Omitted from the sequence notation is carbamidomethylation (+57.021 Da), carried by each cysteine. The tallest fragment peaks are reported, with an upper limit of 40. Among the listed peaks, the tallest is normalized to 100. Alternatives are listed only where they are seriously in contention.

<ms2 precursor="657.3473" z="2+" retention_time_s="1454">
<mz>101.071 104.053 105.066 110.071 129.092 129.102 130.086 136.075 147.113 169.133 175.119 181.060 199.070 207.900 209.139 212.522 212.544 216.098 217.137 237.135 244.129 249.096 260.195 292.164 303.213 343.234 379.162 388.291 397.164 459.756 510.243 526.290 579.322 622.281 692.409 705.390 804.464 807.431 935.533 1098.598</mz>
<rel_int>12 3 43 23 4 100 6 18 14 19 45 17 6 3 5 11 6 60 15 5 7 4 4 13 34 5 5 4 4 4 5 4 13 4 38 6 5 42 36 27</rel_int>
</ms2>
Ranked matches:
- SQYKDIFEKR | very strong, 99%
PTMs: none | Molecular formula: C59H92N16O18 | Share of listed intensity explained: 53% | Bond coverage: 7 of 9 | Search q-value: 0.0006 | Measured neutral mass: 1312.680 Da | Residues the ladder does not order: S1-Q2, F7-E8
Labelled peaks: 175.119 is y(1), 303.213 is y(2), 579.322 is y(4), 692.409 is y(5), 807.431 is y(6), 935.533 is y(7), 1098.598 is y(8), 216.098 is b(2), 379.162 is b(3), 622.281 is b(5), 459.756 is y(7)-NH3 2+, 199.070 is b(2)-NH3, 244.129 is internal KD, 292.164 is internal YK, 101.071 is imm(Q), 136.075 is imm(Y)

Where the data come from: The sample analysed here came from Hyphomicrobium sp. MC8b. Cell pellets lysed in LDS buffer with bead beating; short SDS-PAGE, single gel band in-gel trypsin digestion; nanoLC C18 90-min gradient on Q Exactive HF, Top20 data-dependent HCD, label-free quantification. The sample: strain: MC8b; material: cells; medium: mineral minimal medium; time: exponential phase; genome: PRJEB40967. The protease here was trypsin. MS instrument: Q Exactive HF.